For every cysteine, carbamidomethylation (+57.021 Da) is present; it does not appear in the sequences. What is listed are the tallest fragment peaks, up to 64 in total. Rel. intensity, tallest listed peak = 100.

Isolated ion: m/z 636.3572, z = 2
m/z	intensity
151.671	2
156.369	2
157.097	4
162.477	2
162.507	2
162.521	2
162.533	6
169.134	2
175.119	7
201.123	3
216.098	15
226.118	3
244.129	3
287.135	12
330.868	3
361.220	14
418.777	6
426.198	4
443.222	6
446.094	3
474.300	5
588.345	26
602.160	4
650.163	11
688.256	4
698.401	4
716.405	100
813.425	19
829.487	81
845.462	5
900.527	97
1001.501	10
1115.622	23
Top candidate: GVSQAIQNLSVR
Confidence: very high, 99%
Elemental formula: C53H94N18O18
Calculated monoisotopic mass: 1270.6993 Da
Error: +0.4 ppm
Share of listed intensity explained: 83%
Bonds covered: 9 of 11
Neutral mass: 1270.700 Da
Residues the ladder does not order: G1-V2, S10-V11
Ions assigned:
151.671	2	unknown
156.369	2	unknown
157.097	4	b2
162.477	2	unknown
162.507	2	unknown
162.521	2	unknown
162.533	6	unknown
169.134	2	unknown
175.119	7	y1
201.123	3	int LS
216.098	15	int SQ
226.118	3	b3-18
244.129	3	b3
287.135	12	int SQA
330.868	3	unknown
361.220	14	y3
418.777	6	unknown
426.198	4	b5-17
443.222	6	b5
446.094	3	unknown
474.300	5	y4
588.345	26	y5
602.160	4	unknown
650.163	11	unknown
688.256	4	unknown
698.401	4	y6-18
716.405	100	y6
813.425	19	unknown
829.487	81	y7
845.462	5	unknown
900.527	97	y8
1001.501	10	unknown
1115.622	23	y10

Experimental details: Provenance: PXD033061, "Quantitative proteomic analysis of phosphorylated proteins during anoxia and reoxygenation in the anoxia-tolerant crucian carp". Taxonomy: Carassius carassius. The sample: material: brain; extract: phosphopeptides (TiO2 enrichment). Protein cleavage by trypsin. Acquired on Q Exactive.